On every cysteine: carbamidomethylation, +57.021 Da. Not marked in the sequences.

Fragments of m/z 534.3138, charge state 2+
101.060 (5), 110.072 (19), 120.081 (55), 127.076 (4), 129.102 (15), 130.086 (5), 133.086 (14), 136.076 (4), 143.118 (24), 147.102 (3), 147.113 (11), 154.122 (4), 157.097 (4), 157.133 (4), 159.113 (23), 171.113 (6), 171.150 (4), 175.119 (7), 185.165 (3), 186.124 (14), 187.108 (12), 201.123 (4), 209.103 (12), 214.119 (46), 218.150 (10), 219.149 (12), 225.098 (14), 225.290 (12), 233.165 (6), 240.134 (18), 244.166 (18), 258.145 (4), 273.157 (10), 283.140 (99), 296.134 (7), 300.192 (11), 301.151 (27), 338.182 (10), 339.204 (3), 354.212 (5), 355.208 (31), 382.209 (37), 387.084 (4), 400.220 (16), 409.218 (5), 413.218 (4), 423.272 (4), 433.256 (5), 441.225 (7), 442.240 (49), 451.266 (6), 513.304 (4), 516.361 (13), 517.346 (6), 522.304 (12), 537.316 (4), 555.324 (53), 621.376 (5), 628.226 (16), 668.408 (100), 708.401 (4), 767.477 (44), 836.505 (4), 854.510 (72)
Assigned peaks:
147.113: y1+
218.150: y2+
355.208: y3+
442.240: y4+
555.324: y5+
668.408: y6+
767.477: y7+
854.510: y8+
214.119: b2+
301.151: b3+
400.220: b4+
513.304: b5+
129.102: y1-H2O+
130.086: y1-NH3+
201.123: y2-NH3+
338.182: y3-NH3+
537.316: y5-H2O+
836.505: y8-H2O+
283.140: b3-H2O+
382.209: b4-H2O+
186.124: a2+
273.157: a3+
159.113: internal SV-CO
187.108: internal SV
209.103: internal HA
225.098: internal SH
296.134: internal SHA
300.192: internal LSV
409.218: internal LSHA
451.266: internal LLSH
110.072: H immonium
First choice: [Carbamyl]-GLSVLLSHAK (fairly high, 85%); other (very low, 15%)
Molecular formula: C47H82N14O14; Error: -0.4 ppm; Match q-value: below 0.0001; Order not fixed by the main ion series: G1-L2

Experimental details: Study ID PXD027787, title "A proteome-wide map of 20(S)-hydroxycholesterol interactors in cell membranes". In terms of species, the sample is from Mus musculus. Conditions of this sample: strain: NIH3T3; material: cell lysate; extract: biotinylated 20(S)-hydroxycholesterol probe pulldown. Proteins were digested with trypsin. Method used for fragmentation: HCD.